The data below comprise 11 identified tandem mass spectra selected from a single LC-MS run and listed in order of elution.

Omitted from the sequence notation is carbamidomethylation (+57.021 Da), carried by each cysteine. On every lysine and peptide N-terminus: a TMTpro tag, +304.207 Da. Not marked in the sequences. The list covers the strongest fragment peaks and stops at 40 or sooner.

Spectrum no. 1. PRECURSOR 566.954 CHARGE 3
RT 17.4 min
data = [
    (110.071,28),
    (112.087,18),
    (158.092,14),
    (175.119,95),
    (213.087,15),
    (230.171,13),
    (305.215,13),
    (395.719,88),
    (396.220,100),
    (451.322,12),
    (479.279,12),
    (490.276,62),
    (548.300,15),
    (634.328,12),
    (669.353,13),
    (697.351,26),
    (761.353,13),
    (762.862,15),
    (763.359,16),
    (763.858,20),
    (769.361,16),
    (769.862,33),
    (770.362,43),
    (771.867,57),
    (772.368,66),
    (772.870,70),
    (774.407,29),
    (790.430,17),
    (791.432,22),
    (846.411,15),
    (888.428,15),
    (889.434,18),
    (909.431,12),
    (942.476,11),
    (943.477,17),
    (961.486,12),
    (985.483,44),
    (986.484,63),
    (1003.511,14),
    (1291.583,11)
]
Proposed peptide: SSSMPDSGRPAFR [0.90]
Modifications: only the fixed ones; Monoisotopic mass: 1697.8480 Da; Explained intensity: 38%; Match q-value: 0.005; Protein: Cyclin-dependent kinase 16 (CDK16, Q00536); Neutral mass: 1697.840 Da; Stretches of unproven order: S1-S2, S3-M4, P5-D6, S7-R9, P10-F12
Assigned peaks: immonium R-NH3 (112.087) | y1-NH3 (158.092) | y1 (175.119) | tag ion (305.215) | y7(2+) (395.719) | b2 (479.279) | y4 (490.276) | b3-H2O (548.300) | a4 (669.353) | b4 (697.351) | y7 (790.430) | y8-NH3 (888.428) | b6 (909.431) | y9-NH3 (985.483)

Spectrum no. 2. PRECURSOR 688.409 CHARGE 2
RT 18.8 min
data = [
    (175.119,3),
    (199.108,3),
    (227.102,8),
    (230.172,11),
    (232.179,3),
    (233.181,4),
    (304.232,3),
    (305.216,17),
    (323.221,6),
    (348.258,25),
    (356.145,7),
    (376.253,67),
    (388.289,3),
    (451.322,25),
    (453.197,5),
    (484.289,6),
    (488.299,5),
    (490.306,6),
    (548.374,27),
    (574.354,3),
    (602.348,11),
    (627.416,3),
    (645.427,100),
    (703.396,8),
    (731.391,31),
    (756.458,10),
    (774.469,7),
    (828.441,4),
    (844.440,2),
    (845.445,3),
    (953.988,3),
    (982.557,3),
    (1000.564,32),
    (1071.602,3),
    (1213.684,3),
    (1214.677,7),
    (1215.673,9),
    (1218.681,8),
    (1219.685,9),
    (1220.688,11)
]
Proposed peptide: APEEPPK [0.99]
Modifications: only the fixed ones; Monoisotopic mass: 1374.8004 Da; Explained intensity: 78%; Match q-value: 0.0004; Protein: UPF0690 protein C1orf52 (C1orf52, Q8N6N3); Neutral mass: 1374.803 Da; Stretches of unproven order: P2-E3
Assigned peaks: PE-CO internal (199.108) | PE internal (227.102) | tag ion (305.216) | a1 (348.258) | PEE internal (356.145) | b1 (376.253) | y1 (451.322) | PEEP internal (453.197) | y2 (548.374) | a3 (574.354) | b3 (602.348) | y3-H2O (627.416) | y3 (645.427) | a4 (703.396) | b4 (731.391) | y4-H2O (756.458) | y4 (774.469) | b5 (828.441) | y6-H2O (982.557) | y6 (1000.564)

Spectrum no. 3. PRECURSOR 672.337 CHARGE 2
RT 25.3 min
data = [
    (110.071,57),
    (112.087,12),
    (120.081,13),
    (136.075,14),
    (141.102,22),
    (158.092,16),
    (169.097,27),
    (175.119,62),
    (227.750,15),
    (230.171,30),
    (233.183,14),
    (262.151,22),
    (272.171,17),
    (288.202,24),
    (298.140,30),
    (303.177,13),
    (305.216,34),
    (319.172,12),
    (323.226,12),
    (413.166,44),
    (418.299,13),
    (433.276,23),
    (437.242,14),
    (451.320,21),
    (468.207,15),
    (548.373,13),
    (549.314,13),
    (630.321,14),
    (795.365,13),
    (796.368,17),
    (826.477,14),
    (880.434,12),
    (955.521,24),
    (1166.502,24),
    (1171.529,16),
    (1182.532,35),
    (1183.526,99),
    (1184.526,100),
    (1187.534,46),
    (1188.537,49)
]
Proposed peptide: CGGSELNFR [0.90]
Modifications: only the fixed ones; Monoisotopic mass: 1342.6624 Da; Explained intensity: 17%; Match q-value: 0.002; Protein: WD repeat-containing protein 75 (WDR75, Q8IWA0); Neutral mass: 1342.659 Da; Stretches of unproven order: C1-E5, L6-F8
Assigned peaks: immonium R-NH3 (112.087) | immonium F (120.081) | y1-NH3 (158.092) | y1 (175.119) | tag ion (305.216) | a1 (437.242) | y4 (549.314) | b5 (795.365)

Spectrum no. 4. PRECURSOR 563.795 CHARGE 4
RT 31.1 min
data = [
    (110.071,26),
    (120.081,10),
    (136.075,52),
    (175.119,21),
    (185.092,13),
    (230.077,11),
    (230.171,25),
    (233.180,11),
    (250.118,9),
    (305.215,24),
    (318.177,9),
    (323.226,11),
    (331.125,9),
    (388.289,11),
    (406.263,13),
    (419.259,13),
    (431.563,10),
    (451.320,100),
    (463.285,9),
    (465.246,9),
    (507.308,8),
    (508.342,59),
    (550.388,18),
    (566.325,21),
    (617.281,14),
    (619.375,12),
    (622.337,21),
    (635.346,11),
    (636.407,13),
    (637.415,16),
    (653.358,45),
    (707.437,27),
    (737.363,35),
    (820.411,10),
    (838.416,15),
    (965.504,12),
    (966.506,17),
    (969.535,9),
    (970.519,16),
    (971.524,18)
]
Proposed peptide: TTDDTTTDNYIAQGK [0.99]
Modifications: only the fixed ones; Monoisotopic mass: 2251.1465 Da; Explained intensity: 50%; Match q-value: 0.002; Protein: tRNA (guanine(27)-N(2))-dimethyltransferase (TRMT1L, Q7Z2T5); Neutral mass: 2251.151 Da; Stretches of unproven order: T6-I11
Assigned peaks: immonium Y (136.075) | DN internal (230.077) | tag ion (305.215) | TDN internal (331.125) | b1 (406.263) | y1 (451.320) | b2 (507.308) | y2 (508.342) | y3-NH3 (619.375) | b3 (622.337) | y3 (636.407) | y4 (707.437) | b4 (737.363) | b5 (838.416)

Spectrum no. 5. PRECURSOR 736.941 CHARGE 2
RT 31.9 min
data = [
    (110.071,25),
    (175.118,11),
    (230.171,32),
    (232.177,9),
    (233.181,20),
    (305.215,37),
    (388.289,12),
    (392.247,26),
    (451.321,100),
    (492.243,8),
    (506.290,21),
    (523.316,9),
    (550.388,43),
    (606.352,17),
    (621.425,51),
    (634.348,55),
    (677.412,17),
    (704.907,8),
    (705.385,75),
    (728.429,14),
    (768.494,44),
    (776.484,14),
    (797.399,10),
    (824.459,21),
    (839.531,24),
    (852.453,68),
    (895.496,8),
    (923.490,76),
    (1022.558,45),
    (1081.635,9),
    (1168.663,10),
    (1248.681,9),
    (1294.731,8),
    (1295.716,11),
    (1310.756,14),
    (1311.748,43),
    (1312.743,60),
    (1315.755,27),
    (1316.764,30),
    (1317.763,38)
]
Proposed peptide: SNQAFAVK [0.99]
Modifications: only the fixed ones; Monoisotopic mass: 1471.8644 Da; Explained intensity: 63%; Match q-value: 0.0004; Protein: Ribosomal protein S6 kinase alpha-5 (RPS6KA5, O75582); Neutral mass: 1471.867 Da; Stretches of unproven order: none
Assigned peaks: tag ion (305.215) | b1 (392.247) | y1 (451.321) | b2 (506.290) | y2 (550.388) | a3 (606.352) | y3 (621.425) | b3 (634.348) | b4 (705.385) | p-NH3(2+) (728.429) | y4 (768.494) | a5 (824.459) | y5 (839.531) | b5 (852.453) | a6 (895.496) | b6 (923.490) | b7 (1022.558) | y7 (1081.635)

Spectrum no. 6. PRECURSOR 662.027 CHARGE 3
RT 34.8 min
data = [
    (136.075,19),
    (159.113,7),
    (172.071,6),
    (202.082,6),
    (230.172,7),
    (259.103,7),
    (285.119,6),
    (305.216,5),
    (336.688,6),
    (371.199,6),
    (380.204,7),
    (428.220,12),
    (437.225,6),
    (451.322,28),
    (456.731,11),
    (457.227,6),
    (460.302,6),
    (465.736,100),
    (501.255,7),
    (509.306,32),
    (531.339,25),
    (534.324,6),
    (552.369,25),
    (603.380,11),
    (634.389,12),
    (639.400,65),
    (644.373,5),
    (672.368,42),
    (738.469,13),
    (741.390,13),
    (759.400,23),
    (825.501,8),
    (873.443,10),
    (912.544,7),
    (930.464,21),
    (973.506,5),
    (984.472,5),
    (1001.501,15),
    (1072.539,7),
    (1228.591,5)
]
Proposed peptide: GFYSNGAASSVSTK [0.99]
Modifications: only the fixed ones; Monoisotopic mass: 1983.0559 Da; Explained intensity: 60%; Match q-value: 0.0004; Protein: Replication factor C subunit 1 (RFC1, P35251); Neutral mass: 1983.059 Da; Stretches of unproven order: G1-F2
Assigned peaks: immonium Y (136.075) | NG internal (172.071) | SN internal (202.082) | SNG internal (259.103) | tag ion (305.216) | y1 (451.322) | b2 (509.306) | y2 (552.369) | y3 (639.400) | a3 (644.373) | b3 (672.368) | y4 (738.469) | b4-H2O (741.390) | b4 (759.400) | y5 (825.501) | b5 (873.443) | b6 (930.464) | a7 (973.506) | b7-NH3 (984.472) | b7 (1001.501) | b8 (1072.539) | b10-H2O (1228.591)

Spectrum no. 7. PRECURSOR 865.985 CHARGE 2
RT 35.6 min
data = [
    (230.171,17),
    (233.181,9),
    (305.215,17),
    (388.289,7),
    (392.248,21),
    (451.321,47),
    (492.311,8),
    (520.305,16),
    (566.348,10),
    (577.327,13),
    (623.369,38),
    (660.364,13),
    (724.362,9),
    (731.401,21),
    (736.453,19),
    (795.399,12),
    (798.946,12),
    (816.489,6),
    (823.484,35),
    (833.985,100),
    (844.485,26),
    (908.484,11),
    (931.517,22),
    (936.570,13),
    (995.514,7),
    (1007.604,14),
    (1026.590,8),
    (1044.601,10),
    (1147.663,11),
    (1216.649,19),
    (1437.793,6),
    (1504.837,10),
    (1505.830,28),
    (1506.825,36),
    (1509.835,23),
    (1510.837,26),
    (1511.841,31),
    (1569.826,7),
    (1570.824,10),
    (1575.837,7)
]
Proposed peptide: SQGM[+15.9949]ALSLGDK [0.99]
Modifications: oxidation on M4; Monoisotopic mass: 1729.9530 Da; Explained intensity: 68%; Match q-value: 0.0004; Protein: Coatomer subunit beta (COPB1, P53618); Neutral mass: 1729.955 Da; Stretches of unproven order: none
Assigned peaks: tag ion (305.215) | b1 (392.248) | y1 (451.321) | a2 (492.311) | b2 (520.305) | y2 (566.348) | b3 (577.327) | y3 (623.369) | b4-CH4SO (660.364) | b4 (724.362) | b5-CH4SO (731.401) | y4 (736.453) | b5 (795.399) | y5 (823.484) | p-CH4SO(2+) (833.985) | b6-CH4SO (844.485) | b6 (908.484) | b7-CH4SO (931.517) | y6 (936.570) | b7 (995.514) | y7 (1007.604) | b8-CH4SO (1044.601) | y9-CH4SO (1147.663) | b10-CH4SO (1216.649)

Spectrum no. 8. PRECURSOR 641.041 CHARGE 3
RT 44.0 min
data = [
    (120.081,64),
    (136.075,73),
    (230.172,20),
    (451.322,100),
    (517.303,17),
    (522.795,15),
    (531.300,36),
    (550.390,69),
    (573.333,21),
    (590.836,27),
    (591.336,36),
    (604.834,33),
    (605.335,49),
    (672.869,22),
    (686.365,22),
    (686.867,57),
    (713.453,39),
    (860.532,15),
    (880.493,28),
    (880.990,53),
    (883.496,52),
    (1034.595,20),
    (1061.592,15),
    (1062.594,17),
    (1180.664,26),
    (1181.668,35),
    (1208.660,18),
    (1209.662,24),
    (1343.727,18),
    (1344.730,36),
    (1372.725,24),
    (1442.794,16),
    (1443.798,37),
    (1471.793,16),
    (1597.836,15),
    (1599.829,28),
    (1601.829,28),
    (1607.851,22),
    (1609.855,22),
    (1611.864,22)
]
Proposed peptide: REPTVSSFYVK [0.99]
Modifications: only the fixed ones; Monoisotopic mass: 1920.0966 Da; Explained intensity: 49%; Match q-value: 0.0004; Protein: Nucleolar complex protein 4 homolog (NOC4L, Q9BVI4); Neutral mass: 1920.101 Da; Stretches of unproven order: R1-V5
Assigned peaks: immonium F (120.081) | immonium Y (136.075) | y1 (451.322) | b7(2+) (531.300) | y2 (550.390) | b2-NH3 (573.333) | b8(2+) (604.834) | b9(2+) (686.365) | y3 (713.453) | y6 (1034.595) | b7 (1061.592) | b7 M+1 (1062.594) | a8 (1180.664) | a8 M+1 (1181.668) | b8 (1208.660) | b8 M+1 (1209.662) | y10-H2O (1442.794)

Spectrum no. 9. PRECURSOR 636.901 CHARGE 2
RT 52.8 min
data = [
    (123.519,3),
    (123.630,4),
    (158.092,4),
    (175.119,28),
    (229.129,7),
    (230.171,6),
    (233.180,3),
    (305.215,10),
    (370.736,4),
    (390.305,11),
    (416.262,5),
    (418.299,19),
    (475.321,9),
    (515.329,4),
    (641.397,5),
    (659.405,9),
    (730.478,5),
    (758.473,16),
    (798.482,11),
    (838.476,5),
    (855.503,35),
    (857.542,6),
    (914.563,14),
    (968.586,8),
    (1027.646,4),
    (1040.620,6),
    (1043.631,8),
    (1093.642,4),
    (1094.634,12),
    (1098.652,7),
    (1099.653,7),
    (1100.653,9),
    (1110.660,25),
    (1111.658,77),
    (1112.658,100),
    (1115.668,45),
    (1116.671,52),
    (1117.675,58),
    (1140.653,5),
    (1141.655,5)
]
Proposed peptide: LGPSVVGLAR [0.99]
Modifications: only the fixed ones; Monoisotopic mass: 1271.7886 Da; Explained intensity: 32%; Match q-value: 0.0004; Protein: Protein RRP5 homolog (PDCD11, Q14690); Neutral mass: 1271.787 Da; Stretches of unproven order: P3-S4
Assigned peaks: y1-NH3 (158.092) | y1 (175.119) | y2-NH3 (229.129) | tag ion (305.215) | a1 (390.305) | y4 (416.262) | b1 (418.299) | b2 (475.321) | y5 (515.329) | b4-H2O (641.397) | b4 (659.405) | a5 (730.478) | b5 (758.473) | y8 (798.482) | y9-NH3 (838.476) | y9 (855.503) | b6 (857.542) | b7 (914.563) | b8 (1027.646)

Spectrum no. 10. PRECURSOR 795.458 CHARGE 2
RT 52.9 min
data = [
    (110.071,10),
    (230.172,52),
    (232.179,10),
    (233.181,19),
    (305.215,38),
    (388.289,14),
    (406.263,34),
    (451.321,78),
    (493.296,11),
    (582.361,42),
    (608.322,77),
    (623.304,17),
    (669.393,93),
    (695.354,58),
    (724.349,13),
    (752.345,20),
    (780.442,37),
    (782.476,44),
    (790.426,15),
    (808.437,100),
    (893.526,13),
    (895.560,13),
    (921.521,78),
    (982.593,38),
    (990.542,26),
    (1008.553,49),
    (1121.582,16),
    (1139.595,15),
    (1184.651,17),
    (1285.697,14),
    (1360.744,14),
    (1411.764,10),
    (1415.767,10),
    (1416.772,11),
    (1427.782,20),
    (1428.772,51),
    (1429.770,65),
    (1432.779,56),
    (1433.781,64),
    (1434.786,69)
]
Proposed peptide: TSDSLLSMK [0.99]
Modifications: only the fixed ones; Monoisotopic mass: 1588.8991 Da; Explained intensity: 62%; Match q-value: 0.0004; Protein: Fanconi anemia group I protein (FANCI, Q9NVI1); Neutral mass: 1588.901 Da; Stretches of unproven order: none
Assigned peaks: tag ion (305.215) | b1 (406.263) | y1 (451.321) | b2 (493.296) | y2 (582.361) | b3 (608.322) | y3 (669.393) | b4 (695.354) | a5 (780.442) | y4 (782.476) | b5-H2O (790.426) | b5 (808.437) | a6 (893.526) | y5 (895.560) | b6 (921.521) | y6 (982.593) | b7-H2O (990.542) | b7 (1008.553) | b8-H2O (1121.582) | b8 (1139.595) | y8 (1184.651)

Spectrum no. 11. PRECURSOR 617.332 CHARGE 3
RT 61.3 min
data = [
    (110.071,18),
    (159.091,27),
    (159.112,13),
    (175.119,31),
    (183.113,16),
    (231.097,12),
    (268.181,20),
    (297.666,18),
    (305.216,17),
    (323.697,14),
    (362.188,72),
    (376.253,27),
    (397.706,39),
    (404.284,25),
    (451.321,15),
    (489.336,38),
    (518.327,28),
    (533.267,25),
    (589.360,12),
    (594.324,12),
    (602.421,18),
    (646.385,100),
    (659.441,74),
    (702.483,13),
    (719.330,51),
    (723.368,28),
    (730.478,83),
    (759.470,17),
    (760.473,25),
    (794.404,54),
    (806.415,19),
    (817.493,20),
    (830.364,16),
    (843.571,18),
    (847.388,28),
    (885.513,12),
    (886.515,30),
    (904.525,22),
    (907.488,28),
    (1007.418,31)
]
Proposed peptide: ALLGALCQGEASAER [0.99]
Modifications: only the fixed ones; Monoisotopic mass: 1848.9688 Da; Explained intensity: 40%; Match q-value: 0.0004; Protein: tRNA (guanosine(18)-2'-O)-methyltransferase TARBP1 (TARBP1, Q13395); Neutral mass: 1848.974 Da; Stretches of unproven order: G9-E10, A11-E14
Assigned peaks: y1 (175.119) | tag ion (305.216) | b1 (376.253) | b2 (489.336) | y5 (533.267) | b3 (602.421) | b4 (659.441) | a5 (702.483) | y7 (719.330) | b5 (730.478) | y8-NH3 (830.364) | b6 (843.571) | y8 (847.388) | y9 (1007.418)

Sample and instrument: Sample: Homo sapiens. Conditions of this sample: material: cells. Digestion enzyme: trypsin. Fragmentation was done with HCD.